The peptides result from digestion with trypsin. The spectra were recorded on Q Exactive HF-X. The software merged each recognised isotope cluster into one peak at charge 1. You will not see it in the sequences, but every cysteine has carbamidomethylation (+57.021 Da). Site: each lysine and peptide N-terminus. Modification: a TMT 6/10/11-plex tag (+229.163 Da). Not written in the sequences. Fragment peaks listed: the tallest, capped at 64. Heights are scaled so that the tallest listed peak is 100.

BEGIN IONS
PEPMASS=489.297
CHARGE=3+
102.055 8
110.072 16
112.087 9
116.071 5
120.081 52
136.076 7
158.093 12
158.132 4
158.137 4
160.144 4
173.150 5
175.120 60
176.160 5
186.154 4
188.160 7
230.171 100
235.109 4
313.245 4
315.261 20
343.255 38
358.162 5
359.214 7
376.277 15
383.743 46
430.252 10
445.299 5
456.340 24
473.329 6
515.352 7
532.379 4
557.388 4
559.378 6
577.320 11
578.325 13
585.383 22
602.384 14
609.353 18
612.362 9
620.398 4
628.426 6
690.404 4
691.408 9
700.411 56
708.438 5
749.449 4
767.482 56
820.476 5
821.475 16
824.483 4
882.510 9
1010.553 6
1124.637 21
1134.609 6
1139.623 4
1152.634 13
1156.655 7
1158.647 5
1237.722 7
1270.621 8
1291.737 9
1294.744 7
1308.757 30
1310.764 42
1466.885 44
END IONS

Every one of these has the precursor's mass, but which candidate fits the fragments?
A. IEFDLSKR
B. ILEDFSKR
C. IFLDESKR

Final answer: B, ILEDFSKR. Matches among the b and y ions: 3 for A, 8 for B and 3 for C.

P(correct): 99%
Identified fragments: y1 (175.120), y2 (532.379), y4 2+ (383.743), y6 (1010.553), b1 (343.255), b2 (456.340), b3 (585.383), b4 (700.411), y1-NH3 (158.093), y2-NH3 (515.352), y3-NH3 (602.384), y4-NH3 (749.449), a1 (315.261), a3 (557.388), int(LED) (358.162), Imm-E (102.055), Imm-R-NH3 (112.087), Imm-F (120.081), tag ion (230.171)